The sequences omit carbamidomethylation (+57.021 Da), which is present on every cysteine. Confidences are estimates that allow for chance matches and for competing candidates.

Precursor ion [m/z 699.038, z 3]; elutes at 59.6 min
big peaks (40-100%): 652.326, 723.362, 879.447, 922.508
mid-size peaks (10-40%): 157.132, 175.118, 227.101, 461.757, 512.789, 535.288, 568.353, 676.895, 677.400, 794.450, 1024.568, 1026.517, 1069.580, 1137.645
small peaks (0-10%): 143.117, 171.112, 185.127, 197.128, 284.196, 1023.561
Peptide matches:
  LRAINPEAGFFGVAPGTSYK | highly likely
Chemical formula: C97H147N25O27
Calculated monoisotopic mass: 2094.0898 Da
Cleavages seen: 7 of 19
Measured neutral mass: 2094.092 Da
Stretches of unproven order: L1-N5, P6-E7, A8-G9, G12-V13, P15-K20
Fragment ions:
652.33  y6
723.36  y7
922.51  b9
879.45  y9
568.35  b5
1069.58  b10
1026.52  y10
461.76  b9++
157.13  internal AI-CO
535.29  b10++
227.10  internal PE
794.45  b7
171.11  internal VA
185.13  internal AI
143.12  internal VA-CO

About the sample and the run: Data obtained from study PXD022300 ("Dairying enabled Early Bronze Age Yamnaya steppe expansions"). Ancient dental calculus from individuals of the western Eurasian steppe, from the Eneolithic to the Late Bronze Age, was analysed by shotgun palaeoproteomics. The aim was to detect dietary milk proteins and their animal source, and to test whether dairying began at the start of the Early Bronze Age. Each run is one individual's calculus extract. The protease used was trypsin. The measurements were made on Q Exactive HF.